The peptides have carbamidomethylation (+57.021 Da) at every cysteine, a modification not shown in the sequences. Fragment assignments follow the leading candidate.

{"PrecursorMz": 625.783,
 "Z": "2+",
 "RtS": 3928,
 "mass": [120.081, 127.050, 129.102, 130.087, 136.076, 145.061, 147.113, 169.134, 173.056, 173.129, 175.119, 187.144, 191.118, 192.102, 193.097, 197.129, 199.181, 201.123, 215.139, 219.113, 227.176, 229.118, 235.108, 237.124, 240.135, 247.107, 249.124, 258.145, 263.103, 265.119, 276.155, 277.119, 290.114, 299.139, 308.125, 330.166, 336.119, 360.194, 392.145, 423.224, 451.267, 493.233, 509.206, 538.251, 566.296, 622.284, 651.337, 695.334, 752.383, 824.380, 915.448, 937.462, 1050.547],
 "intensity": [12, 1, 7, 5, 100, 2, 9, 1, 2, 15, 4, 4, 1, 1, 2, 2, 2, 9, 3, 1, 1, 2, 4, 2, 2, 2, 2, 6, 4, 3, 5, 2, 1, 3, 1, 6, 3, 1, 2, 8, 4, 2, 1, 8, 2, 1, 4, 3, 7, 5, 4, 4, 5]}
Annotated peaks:
Imm-F	120.081
y1-H2O	129.102
y1-NH3	130.087
Imm-Y	136.076
a2	145.061
y1	147.113
b2	173.056
int(TI-CO)	187.144
int(TI-H2O)	197.129
int(ID-CO)	201.123
int(TI)	215.139
int(ID)	229.118
int(DF-CO)	235.108
int(YT-CO)	237.124
int(YT-H2O)	247.107
int(FE-CO)	249.124
y2-H2O	258.145
int(DF)	263.103
int(YT)	265.119
y2	276.155
int(FE)	277.119
a3	308.125
int(TID)	330.166
b3	336.119
int(DFE)	392.145
y3	423.224
int(YTID)	493.233
y4	538.251
y5	651.337
y6	752.383
y7	915.448
Proposed peptide: DGYYTIDFEK (secure)
Matched intensity: 78%; Taxon: Treponema denticola; Order not fixed by the main ion series: D1-G2

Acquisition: The sample is from Treponema denticola ATCC 35405. Cleavage enzyme: trypsin. Mass spectrometer: Q Exactive. Fragmentation method: HCD.